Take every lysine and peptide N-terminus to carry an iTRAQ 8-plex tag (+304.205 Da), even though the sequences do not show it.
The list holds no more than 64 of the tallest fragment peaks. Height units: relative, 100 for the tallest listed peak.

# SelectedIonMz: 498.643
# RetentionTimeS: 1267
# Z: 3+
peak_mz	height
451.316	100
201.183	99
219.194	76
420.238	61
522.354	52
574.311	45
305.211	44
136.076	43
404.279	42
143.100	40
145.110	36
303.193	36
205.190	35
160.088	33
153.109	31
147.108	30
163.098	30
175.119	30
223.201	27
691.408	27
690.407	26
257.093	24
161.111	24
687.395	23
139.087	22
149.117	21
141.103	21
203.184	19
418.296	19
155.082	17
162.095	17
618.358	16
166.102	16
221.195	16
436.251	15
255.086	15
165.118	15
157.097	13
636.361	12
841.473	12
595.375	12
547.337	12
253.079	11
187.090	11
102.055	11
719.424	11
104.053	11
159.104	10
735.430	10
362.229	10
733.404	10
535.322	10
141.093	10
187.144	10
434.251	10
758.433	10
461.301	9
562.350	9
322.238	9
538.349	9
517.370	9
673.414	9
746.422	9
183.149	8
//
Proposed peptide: DPGLATIAK (high)
Modified residues: only the fixed ones
Molecular formula: C53[13C]14H116N16[15N]2O19
Cleavages seen: 6 of 8
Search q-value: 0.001
Precursor neutral mass: 1492.907 Da
Order not shown by the fragments: P2-G3, T6-I7
Ions assigned:
  451.316 y1
  420.238 b1
  522.354 y2
  574.311 b3
  305.211 whole tag
  687.395 b4
  841.473 b6-H2O
  758.433 b5

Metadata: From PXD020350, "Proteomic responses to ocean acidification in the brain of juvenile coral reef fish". The biological material was derived from Acanthochromis polyacanthus. Sample details: material: whole brain; time: juvenile, 5 weeks old; extract: protein, tryptic peptides, SCX fractionated; mixed channels: control and elevated CO2 (short-term, long-term, inter-generational) for sensitive and tolerant parental phenotypes. Protease: trypsin. Which instrument? Q Exactive HF.